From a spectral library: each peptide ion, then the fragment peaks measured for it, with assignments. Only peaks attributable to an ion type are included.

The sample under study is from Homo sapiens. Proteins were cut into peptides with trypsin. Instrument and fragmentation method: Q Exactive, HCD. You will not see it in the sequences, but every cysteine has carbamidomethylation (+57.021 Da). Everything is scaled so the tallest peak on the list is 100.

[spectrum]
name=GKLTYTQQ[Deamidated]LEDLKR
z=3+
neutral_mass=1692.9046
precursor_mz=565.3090
m/e height ion
101.071 21.9 immonium Q
102.055 24.0 immonium E
136.075 60.7 immonium Y
141.102 11.6 b(3)-18^2+
169.097 12.2 b(2)-17
175.119 41.7 y(1)
186.124 78.7 b(2)
187.144 10.7 int LT-28
197.128 10.2 int LT-18
208.653 6.3 y(3)^2+
212.103 6.6 int TQ-18
215.139 31.5 int LT
230.113 13.4 int TQ
237.123 45.6 int TY-28
243.134 18.0 int Q[Deamidated]L
258.108 9.3 int QQ[Deamidated]
265.118 24.8 int TY
281.197 33.7 b(3)-18
299.207 24.6 b(3)
303.214 13.5 y(2)
321.682 8.8 y(5)-18^2+
359.156 10.4 int TQQ[Deamidated]
387.229 10.2 y(6)^2+
400.255 12.8 b(4)
416.298 40.5 y(3)
442.745 8.2 y(7)-18^2+
461.240 5.6 b(8)^2+
506.774 13.1 y(8)-18^2+
507.270 15.7 y(8)-17^2+
515.779 8.1 y(8)^2+
531.324 49.7 y(4)
545.307 5.4 b(5)-18
557.297 5.5 y(9)-18^2+
563.316 8.8 b(5)
638.830 6.1 y(10)-18^2+
642.356 11.9 y(5)-18
646.356 8.6 b(6)-18
647.835 27.0 y(10)^2+
660.366 100.0 y(5)
664.368 8.8 b(6)
689.353 11.1 y(11)-18^2+
698.358 33.2 y(11)^2+
745.893 7.0 y(12)-18^2+
754.900 23.0 y(12)^2+
756.424 5.4 y(6)-17
773.450 81.8 y(6)
792.423 10.5 b(7)
884.483 16.7 y(7)-18
885.473 5.8 y(7)-17
902.492 80.8 y(7)
921.467 19.0 b(8)
1013.526 18.7 y(8)-17
1030.552 36.7 y(8)
1114.578 7.0 y(9)-17
1131.599 43.4 y(9)
1294.660 15.3 y(10)
How sure: secure

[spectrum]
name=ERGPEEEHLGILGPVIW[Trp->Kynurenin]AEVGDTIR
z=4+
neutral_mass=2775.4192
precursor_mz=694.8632
m/e height ion
102.055 3.6 a(1)
110.071 6.2 immonium H
163.087 3.8 b(3)-18^2+
169.133 10.5 int PV-28
175.119 10.2 y(1)
197.128 4.3 int PV
201.087 3.8 int AE
254.149 5.2 int GPV
262.118 4.6 int W[Trp->Kynurenin]A
288.203 3.7 y(2)
304.165 10.7 int IW[Trp->Kynurenin]
367.233 4.1 int LGPV
389.250 20.5 y(3)
482.709 10.8 b(8)^2+
504.277 6.9 y(4)
539.251 7.3 b(9)^2+
561.298 65.6 y(5)
567.761 50.1 b(10)^2+
615.296 5.1 b(11)-18^2+
624.303 47.0 b(11)^2+
660.366 50.0 y(6)
671.839 4.5 b(12)-18^2+
680.845 27.3 b(12)^2+
698.310 3.0 b(6)
700.353 8.1 b(13)-18^2+
709.356 100.0 b(13)^2+
757.882 13.9 b(14)^2+
771.397 6.2 y(7)-18
789.408 57.7 y(7)
798.412 6.9 b(15)-18^2+
807.417 88.0 b(15)^2+
827.349 7.3 b(7)
860.445 64.8 y(8)
863.958 18.6 b(16)^2+
958.995 5.7 b(17)^2+
964.408 6.3 b(8)
1032.507 8.1 y(9)-18
1033.498 9.3 y(9)-17
1050.519 24.6 y(9)
1077.497 6.0 b(9)
1134.516 3.5 b(10)
1163.601 5.3 y(10)
1247.599 7.8 b(11)
1360.684 6.1 b(12)
1417.704 8.8 b(13)
How sure: probable